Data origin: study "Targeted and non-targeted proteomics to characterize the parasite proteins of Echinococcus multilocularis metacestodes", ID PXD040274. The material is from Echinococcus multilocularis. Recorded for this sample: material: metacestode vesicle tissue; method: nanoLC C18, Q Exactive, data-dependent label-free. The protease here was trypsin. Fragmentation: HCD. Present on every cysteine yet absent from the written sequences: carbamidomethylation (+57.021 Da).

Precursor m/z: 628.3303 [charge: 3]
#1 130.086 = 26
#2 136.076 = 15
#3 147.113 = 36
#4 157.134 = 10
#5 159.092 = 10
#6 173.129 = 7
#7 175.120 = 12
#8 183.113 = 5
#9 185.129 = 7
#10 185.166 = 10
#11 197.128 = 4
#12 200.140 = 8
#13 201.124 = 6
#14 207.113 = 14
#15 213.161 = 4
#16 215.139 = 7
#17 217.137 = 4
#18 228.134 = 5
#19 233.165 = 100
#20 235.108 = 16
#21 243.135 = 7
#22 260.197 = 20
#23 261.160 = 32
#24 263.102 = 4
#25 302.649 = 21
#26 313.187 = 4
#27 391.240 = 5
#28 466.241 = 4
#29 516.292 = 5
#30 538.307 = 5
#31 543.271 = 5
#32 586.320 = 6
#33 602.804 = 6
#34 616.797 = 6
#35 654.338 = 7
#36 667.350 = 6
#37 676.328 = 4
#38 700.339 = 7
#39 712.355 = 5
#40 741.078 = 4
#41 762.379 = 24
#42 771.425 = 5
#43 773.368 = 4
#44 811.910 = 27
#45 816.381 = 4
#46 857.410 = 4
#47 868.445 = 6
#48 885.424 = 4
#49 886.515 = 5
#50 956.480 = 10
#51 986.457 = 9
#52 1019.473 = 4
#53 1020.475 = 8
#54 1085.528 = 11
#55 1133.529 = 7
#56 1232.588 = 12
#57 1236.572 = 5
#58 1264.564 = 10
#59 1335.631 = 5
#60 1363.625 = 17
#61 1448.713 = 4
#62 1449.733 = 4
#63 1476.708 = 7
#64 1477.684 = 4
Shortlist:
1. FLVTDQQRIDEFMIK - 99%
Intensity explained: 49%
Bond coverage: 9 of 14
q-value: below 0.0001
Protein match: Enolase (EmuJ_000514200, A0A068Y6F2)
Residues: 82-96
Organism: Echinococcus multilocularis
Neutral mass: 1881.969 Da
Identified fragments:
147.113  y1
260.197  y2
391.240  y3
538.307  y4
667.350  y5
654.338  y10^2
762.379  y12^2
811.910  y13^2
868.445  y14^2
261.160  b2
130.086  y1-NH3
233.165  a2
173.129  int(VT-CO)
183.113  int(VT-H2O)
185.166  int(LV-CO)
201.124  int(VT)
213.161  int(LV)